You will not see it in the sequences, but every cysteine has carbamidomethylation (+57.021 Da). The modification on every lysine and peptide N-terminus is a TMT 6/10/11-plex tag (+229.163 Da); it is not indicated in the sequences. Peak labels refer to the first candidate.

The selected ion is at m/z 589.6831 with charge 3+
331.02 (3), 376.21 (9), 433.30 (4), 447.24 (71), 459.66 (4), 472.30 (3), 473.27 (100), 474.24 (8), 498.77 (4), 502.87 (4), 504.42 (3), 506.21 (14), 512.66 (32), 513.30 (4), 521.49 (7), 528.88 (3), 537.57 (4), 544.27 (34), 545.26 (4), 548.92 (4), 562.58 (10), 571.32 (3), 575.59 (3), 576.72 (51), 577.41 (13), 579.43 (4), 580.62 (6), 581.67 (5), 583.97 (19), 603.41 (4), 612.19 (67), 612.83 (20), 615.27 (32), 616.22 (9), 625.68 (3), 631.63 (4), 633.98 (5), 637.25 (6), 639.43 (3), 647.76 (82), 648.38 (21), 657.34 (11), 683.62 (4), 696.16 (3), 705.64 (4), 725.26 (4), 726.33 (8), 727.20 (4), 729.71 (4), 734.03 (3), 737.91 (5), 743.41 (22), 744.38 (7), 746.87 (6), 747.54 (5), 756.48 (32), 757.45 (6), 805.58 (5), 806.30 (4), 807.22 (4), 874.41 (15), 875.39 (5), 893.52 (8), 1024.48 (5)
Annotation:
- y1, 376.21
- b7++, 447.24
- y2, 473.27
- y2 isotope, 474.24
- y7++, 506.21
- b8++, 512.66
- y3 or b4, 544.27
- b9++, 576.72
- p-H2O+++, 583.97
- b10++ or y9++, 612.19
- y4, 615.27
- y4 isotope, 616.22
- b11++, 647.76
- b5, 657.34
- y12++, 734.03
- y5, 743.41
- y5 isotope, 744.38
- b6, 756.48
- b6 isotope, 757.45
- y6, 874.41
- y6 isotope, 875.39
- b7, 893.52
- b8, 1024.48
Peptide candidates:
#1 AVSGIVHMQAAPK (prob. 99%)
Molecular formula: C73[13C]8H137N19[15N]2O20S | Error: -0.2 ppm | Explained intensity: 74% | Protein's organism: Homo sapiens | Precursor neutral mass: 1766.027 Da | Stretches of unproven order: V2-I5

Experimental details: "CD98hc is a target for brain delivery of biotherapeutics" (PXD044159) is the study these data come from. The biological source of the sample is Homo sapiens. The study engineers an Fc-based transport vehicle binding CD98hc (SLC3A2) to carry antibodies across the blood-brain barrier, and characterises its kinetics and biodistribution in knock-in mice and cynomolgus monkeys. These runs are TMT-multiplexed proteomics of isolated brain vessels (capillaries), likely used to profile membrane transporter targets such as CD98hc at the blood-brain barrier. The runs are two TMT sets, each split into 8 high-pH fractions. Cleaved with trypsin. Setup: Orbitrap Fusion, CID. Low-resolution MS/MS; allow 0.5 m/z on fragment masses.